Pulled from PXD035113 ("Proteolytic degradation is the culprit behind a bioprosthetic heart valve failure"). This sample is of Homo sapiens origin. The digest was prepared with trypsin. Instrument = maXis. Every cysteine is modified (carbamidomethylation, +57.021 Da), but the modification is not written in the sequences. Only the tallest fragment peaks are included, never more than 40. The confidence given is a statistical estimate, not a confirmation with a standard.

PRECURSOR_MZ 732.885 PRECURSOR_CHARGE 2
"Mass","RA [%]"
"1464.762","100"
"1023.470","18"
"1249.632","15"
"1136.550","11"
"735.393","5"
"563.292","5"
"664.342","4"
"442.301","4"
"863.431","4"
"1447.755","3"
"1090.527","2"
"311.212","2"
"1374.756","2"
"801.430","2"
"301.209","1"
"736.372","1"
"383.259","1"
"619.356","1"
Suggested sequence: SKLICQATGFSPR
Conf.: secure
PTMs: only the fixed ones; Formula: C63H105N19O19S; Intensity explained: 91%; Cleavages seen: 6 of 12; Precursor neutral mass: 1463.755 Da; Order not fixed by the main ion series: S1-K2, Q6-A7, G9-R13
Annotated peaks: b3-H2O 311.212, b4 442.301, y5 563.292, y6 664.342, b7 801.430, y8 863.431, y9 1023.470, y10 1136.550, y11 1249.632, prec 1464.762